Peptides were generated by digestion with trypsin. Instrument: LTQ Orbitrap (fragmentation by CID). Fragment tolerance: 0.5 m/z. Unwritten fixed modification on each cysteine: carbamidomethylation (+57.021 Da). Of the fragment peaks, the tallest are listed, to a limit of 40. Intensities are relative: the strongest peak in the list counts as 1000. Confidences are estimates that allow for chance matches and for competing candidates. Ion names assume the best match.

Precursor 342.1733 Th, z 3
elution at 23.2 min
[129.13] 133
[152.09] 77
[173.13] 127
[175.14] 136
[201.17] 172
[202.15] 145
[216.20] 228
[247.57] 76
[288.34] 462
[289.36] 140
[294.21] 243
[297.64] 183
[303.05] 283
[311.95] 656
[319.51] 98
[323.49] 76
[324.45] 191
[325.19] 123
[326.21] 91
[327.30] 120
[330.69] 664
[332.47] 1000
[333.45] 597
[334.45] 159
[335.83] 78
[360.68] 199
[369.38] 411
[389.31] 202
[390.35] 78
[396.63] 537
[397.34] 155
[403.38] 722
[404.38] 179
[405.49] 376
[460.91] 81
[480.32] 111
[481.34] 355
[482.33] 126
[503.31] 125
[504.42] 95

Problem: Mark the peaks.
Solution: y1 = 175.14, y2 = 288.34, y3 = 403.38, y6++ = 405.49, b2 = 216.20, b4++ = 247.57, b5++ = 311.95, b6++ = 369.38, y3 isotope = 404.38

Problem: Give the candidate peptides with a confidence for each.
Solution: SKYNEDIR
Estimated probability: 98%

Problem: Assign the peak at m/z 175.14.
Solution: m/z 175.14 is y1: the last residue (R), charge 1+.

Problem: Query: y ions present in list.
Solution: y1, y2, y3 and y6.

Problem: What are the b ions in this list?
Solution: b2, b4, b5 and b6.

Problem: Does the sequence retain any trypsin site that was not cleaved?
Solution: The chain stayed uncut after K2, which makes 1.